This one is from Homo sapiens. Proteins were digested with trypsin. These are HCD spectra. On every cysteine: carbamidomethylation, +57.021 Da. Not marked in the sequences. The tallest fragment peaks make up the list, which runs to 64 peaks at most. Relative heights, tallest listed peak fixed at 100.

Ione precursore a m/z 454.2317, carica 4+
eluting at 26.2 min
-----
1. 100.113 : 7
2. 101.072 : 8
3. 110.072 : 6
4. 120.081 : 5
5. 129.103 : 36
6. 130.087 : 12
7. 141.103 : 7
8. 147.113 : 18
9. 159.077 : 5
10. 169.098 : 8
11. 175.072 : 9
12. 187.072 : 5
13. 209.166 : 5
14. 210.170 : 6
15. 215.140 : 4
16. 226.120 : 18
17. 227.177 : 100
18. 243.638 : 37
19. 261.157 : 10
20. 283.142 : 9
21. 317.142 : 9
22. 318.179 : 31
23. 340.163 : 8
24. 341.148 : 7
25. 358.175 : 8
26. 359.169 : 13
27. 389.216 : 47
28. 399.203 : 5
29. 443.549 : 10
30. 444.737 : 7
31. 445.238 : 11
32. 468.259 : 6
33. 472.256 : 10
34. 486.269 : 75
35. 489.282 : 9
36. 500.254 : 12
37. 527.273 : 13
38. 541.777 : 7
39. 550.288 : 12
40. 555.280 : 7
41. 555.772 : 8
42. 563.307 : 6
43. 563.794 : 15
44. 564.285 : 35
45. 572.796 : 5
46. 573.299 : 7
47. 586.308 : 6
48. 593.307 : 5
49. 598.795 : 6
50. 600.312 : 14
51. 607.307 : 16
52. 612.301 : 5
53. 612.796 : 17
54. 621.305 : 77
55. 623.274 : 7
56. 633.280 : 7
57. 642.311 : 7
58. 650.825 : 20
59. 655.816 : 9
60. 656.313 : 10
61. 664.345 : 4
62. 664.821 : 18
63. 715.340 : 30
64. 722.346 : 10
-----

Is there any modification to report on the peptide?
Negative.

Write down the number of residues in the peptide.
Peptide length = 16 residues.

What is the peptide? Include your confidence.
DSRLQDQRQNSPAGNK
Estimated probability: 99%

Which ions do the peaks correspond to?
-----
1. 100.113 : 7 unassigned
2. 101.072 : 8 Imm-Q
3. 110.072 : 6 unassigned
4. 120.081 : 5 unassigned
5. 129.103 : 36 y_1-H2O
6. 130.087 : 12 y_1-NH3
7. 141.103 : 7 int. PA-CO
8. 147.113 : 18 y_1
9. 159.077 : 5 unassigned
10. 169.098 : 8 int. PA
11. 175.072 : 9 a_2
12. 187.072 : 5 unassigned
13. 209.166 : 5 unassigned
14. 210.170 : 6 unassigned
15. 215.140 : 4 unassigned
16. 226.120 : 18 int. PAG
17. 227.177 : 100 unassigned
18. 243.638 : 37 y_5²⁺
19. 261.157 : 10 y_2
20. 283.142 : 9 unassigned
21. 317.142 : 9 unassigned
22. 318.179 : 31 y_3
23. 340.163 : 8 int. PAGN
24. 341.148 : 7 unassigned
25. 358.175 : 8 b_6²⁺
26. 359.169 : 13 b_3
27. 389.216 : 47 y_4
28. 399.203 : 5 y_8-H2O²⁺
29. 443.549 : 10 b_11³⁺
30. 444.737 : 7 unassigned
31. 445.238 : 11 unassigned
32. 468.259 : 6 unassigned
33. 472.256 : 10 b_4
34. 486.269 : 75 y_5
35. 489.282 : 9 unassigned
36. 500.254 : 12 b_8²⁺
37. 527.273 : 13 int. QRQN
38. 541.777 : 7 y_10-NH3²⁺
39. 550.288 : 12 y_10²⁺
40. 555.280 : 7 unassigned
41. 555.772 : 8 b_9-NH3²⁺
42. 563.307 : 6 unassigned
43. 563.794 : 15 unassigned
44. 564.285 : 35 b_9²⁺
45. 572.796 : 5 unassigned
46. 573.299 : 7 y_6
47. 586.308 : 6 unassigned
48. 593.307 : 5 unassigned
49. 598.795 : 6 y_11-H2O²⁺
50. 600.312 : 14 b_5
51. 607.307 : 16 unassigned
52. 612.301 : 5 b_10-H2O²⁺
53. 612.796 : 17 b_10-NH3²⁺
54. 621.305 : 77 b_10²⁺
55. 623.274 : 7 unassigned
56. 633.280 : 7 unassigned
57. 642.311 : 7 unassigned
58. 650.825 : 20 unassigned
59. 655.816 : 9 b_11-H2O²⁺
60. 656.313 : 10 b_11-NH3²⁺
61. 664.345 : 4 unassigned
62. 664.821 : 18 b_11²⁺
63. 715.340 : 30 b_6
64. 722.346 : 10 unassigned
-----

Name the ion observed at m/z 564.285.
Peak at m/z 564.285, assigned b_9²⁺: the first 9 residues (DSRLQDQRQ), charge 2+.